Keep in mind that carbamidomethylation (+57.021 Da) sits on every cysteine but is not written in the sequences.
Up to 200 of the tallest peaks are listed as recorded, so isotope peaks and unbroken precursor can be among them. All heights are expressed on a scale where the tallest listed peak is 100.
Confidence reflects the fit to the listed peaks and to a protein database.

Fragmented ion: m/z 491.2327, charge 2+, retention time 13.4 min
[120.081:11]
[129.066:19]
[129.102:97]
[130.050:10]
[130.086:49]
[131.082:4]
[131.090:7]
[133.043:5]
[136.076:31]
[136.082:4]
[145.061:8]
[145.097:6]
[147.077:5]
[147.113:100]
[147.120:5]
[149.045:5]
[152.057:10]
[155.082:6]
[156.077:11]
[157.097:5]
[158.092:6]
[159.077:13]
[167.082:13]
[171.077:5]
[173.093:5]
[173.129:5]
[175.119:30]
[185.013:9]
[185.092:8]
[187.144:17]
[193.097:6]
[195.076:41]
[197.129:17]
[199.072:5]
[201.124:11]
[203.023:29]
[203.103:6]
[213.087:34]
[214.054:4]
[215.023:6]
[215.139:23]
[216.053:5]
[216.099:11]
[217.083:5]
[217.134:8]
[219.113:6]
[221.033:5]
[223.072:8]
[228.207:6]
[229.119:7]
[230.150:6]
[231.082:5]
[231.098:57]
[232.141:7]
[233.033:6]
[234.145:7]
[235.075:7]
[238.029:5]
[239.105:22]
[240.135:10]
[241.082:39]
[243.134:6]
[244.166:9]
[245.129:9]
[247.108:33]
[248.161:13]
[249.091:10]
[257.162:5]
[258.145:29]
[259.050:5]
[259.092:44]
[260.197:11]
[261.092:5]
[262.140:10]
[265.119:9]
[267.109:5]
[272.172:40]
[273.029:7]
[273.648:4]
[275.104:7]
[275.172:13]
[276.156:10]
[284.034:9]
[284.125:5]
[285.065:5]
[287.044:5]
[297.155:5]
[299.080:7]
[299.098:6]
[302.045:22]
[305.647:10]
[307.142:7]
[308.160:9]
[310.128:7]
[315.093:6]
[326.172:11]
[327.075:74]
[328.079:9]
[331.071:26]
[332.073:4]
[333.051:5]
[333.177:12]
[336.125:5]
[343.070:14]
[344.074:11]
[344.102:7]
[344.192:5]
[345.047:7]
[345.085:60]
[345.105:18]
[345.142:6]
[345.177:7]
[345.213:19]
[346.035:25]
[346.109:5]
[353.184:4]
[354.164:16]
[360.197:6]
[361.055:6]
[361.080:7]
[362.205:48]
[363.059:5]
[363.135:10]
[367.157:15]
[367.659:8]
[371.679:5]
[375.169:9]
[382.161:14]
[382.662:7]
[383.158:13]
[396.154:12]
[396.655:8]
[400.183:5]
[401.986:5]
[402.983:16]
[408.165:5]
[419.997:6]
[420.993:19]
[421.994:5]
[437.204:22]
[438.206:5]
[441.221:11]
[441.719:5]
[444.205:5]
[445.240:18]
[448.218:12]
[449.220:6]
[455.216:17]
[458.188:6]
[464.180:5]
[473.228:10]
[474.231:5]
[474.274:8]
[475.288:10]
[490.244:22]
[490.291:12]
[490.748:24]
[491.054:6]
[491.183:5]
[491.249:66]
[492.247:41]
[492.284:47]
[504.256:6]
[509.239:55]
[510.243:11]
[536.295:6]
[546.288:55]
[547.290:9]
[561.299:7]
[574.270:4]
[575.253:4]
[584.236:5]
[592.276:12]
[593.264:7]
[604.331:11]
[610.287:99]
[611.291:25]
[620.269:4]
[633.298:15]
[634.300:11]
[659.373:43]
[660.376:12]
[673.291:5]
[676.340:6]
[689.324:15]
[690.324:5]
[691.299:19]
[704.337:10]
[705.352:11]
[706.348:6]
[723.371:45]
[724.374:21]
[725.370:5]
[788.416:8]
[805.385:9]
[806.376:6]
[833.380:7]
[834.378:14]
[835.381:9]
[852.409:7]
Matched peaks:
| m/z | ion |
|---|---|
| 147.113 | y1 +K |
| 275.172 | y2 +Q |
| 362.205 | y3 +S |
| 509.239 | y4 +M[Oxidation] |
| 610.287 | y5 +T |
| 305.647 | y5(2+) |
| 723.371 | y6 +L |
| 852.409 | y7 +E |
| 259.092 | b2 +EE |
| 473.228 | b4 +LT |
| 129.102 | y1-H2O |
| 130.086 | y1-NH3 |
| 257.162 | y2-H2O |
| 258.145 | y2-NH3 |
| 344.192 | y3-H2O |
| 345.177 | y3-NH3 |
| 445.240 | y4-CH4SO |
| 546.288 | y5-CH4SO |
| 592.276 | y5-H2O |
| 593.264 | y5-NH3 |
| 273.648 | y5-CH4SO(2+) |
| 659.373 | y6-CH4SO |
| 353.184 | y6-H2O(2+) |
| 788.416 | y7-CH4SO |
| 241.082 | b2-H2O |
| 354.164 | b3-H2O |
| 455.216 | b4-H2O |
| 231.098 | a2 |
| 336.125 | int(TM[Oxidation]S) |
| 363.135 | int(M[Oxidation]SQ) |
| 464.180 | int(TM[Oxidation]SQ) |
| 131.090 | y1-NH3 M+1 |
| 474.231 | b4 M+1 |
| 510.243 | y4 M+1 |
| 547.290 | y5-CH4SO M+1 |
| 611.291 | y5 M+1 |
| 660.376 | y6-CH4SO M+1 |
| 724.374 | y6 M+1 |
Ranking:
#1 EELTM[Oxidation]SQK - 99%
Mods: oxidation on M5 | Formula: C39H68N10O17S | Precursor error: +2.4 ppm | Bonds covered: 7 of 7 | Protein: Deoxycytidine kinase (DCK, P27707) | Neutral mass: 980.451 Da | Peptide ends: one end was not made by the enzyme | Order not fixed by the main ion series: none

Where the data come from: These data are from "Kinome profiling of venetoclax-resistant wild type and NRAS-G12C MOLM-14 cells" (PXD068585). In terms of species, the sample is from Homo sapiens. The study asks how acute myeloid leukemia cells become resistant to venetoclax and gilteritinib, with RAS pathway stimulation as the suspected cause. Kinome profiling by multiplexed kinase inhibitor bead enrichment compared MOLM-14 cells with wild type or G12C-mutant NRAS, either treatment-naive or venetoclax resistant. Conditions of this sample: strain: MOLM-14; material: cells; genotype: NRAS G12C; extract: multiplexed kinase inhibitor bead enrichment. Protein cleavage by trypsin. The instrument in this experiment was Q Exactive HF; ions were fragmented by HCD.